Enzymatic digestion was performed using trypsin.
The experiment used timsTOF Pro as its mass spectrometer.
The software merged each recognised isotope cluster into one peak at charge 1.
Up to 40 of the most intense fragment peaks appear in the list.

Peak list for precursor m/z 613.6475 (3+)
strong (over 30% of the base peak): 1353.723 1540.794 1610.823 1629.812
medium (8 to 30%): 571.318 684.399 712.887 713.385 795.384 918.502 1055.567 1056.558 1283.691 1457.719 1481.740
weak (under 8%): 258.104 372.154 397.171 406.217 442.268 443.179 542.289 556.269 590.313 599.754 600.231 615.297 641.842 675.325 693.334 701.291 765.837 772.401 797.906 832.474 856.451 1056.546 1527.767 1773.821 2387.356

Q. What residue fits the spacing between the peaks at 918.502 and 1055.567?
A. It works out to 137.065, which fits histidine (H) (residue mass 137.059).

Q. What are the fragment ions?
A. 571.318: y5; 684.399: y6 +I; 918.502: y8 +SF; 1055.567: y9 +H; 641.842: y11++ +NI; 1353.723: y12 +A; 712.887: y13++ +A; 1610.823: y15 +AD; 397.171: b4-H2O

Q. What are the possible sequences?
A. EVADAANIHSFIEGLPR
P(correct): 99%